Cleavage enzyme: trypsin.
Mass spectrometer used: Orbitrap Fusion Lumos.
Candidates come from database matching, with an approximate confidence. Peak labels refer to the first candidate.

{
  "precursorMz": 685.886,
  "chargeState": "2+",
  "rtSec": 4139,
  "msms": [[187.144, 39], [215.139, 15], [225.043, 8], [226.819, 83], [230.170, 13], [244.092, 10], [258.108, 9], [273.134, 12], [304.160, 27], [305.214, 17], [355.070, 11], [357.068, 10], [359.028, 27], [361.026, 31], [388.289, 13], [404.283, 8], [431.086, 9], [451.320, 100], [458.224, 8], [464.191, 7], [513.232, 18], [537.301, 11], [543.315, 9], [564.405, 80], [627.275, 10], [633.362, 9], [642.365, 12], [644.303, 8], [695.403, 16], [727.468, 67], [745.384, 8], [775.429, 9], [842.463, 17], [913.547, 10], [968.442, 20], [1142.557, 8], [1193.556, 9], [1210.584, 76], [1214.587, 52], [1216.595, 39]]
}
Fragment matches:
ion	m/z
y1	451.320
y2	564.405
y3	727.468
y4	913.547
b2	215.139
b4	458.224
b5	644.303
b5-NH3	627.275
a2	187.144
int. NWY	464.191
intact tag	305.214
What it could be:
- TIENWYLK(tmtpro) - 99%
Modified residues: a TMTpro tag on K8
Backbone bonds with an ion: 5 of 7
Order not shown by the fragments: T1-I2, E3-N4